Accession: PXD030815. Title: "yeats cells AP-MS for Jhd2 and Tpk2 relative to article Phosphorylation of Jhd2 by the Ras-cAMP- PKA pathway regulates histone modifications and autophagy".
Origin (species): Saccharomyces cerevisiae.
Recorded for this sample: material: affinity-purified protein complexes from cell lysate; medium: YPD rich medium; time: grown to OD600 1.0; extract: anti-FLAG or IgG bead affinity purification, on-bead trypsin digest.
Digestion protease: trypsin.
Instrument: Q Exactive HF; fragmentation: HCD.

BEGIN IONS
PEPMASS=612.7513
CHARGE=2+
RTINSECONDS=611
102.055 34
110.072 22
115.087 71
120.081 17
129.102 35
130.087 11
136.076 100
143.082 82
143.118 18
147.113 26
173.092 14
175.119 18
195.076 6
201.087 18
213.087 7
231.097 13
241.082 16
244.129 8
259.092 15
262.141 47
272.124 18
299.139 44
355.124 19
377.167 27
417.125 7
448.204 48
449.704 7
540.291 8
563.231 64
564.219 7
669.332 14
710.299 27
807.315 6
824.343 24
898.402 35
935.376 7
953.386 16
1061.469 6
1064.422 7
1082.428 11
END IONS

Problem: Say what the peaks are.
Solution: 147.113 (y1 +K); 262.141 (y2 +D); 377.167 (y3 +D); 448.204 (y4 +A); 563.231 (y5 +N(deam)); 710.299 (y6 +F); 824.343 (y7 +N); 953.386 (y8 +E); 1082.428 (y9 +E); 143.082 (b2 +AA); 272.124 (b3 +E); 129.102 (y1-H2O); 130.087 (y1-NH3); 807.315 (y7-NH3); 935.376 (y8-H2O); 1064.422 (y9-H2O); 115.087 (a2); 244.129 (a3); 173.092 (internal AE-CO); 201.087 (internal AE); 231.097 (internal EE-CO); 241.082 (internal EE-H2O); 259.092 (internal EE); 417.125 (internal N(deam)ADD); 102.055 (Imm-E); 120.081 (Imm-F)

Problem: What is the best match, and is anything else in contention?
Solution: AAEENFN(deam)ADDK
ID confidence: very strong, 99%

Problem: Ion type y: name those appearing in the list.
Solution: y1, y2, y3, y4, y5, y6, y7, y8 and y9.